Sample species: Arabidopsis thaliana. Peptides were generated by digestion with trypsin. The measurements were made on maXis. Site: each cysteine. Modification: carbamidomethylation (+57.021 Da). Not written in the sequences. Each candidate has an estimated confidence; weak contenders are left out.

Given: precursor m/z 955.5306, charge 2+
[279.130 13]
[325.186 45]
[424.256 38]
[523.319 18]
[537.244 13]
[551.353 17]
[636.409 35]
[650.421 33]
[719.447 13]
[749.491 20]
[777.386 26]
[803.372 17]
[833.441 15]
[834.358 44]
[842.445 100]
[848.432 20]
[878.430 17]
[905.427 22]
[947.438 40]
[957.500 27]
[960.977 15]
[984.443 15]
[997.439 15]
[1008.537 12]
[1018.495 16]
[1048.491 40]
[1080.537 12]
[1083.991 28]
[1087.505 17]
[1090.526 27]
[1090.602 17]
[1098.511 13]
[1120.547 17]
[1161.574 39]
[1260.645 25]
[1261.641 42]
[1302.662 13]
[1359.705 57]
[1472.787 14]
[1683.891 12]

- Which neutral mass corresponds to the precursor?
  First m/z − 1.00728, then × 2: 1909.047 Da.

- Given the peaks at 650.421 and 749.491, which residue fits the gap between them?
  The spacing of 99.070 matches valine (V), whose residue mass is 99.068.

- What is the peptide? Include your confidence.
  ILPNIVVLTIDQDSDVR
Chance of being right: 0.99

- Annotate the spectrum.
  internal-LPN (325.19), internal-PNIV (424.26), internal-PNIVV (523.32), b5 (551.35), internal-PNIVVL (636.41), b6 (650.42), b7 (749.49), y15-H2O 2+ (833.44), y7 (834.36), y15 2+ (842.45), y8 (947.44), y9 (1048.49), y10 (1161.57), y11 (1260.65), y12 (1359.71), y13 (1472.79), y15 (1683.89)

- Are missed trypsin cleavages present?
  No.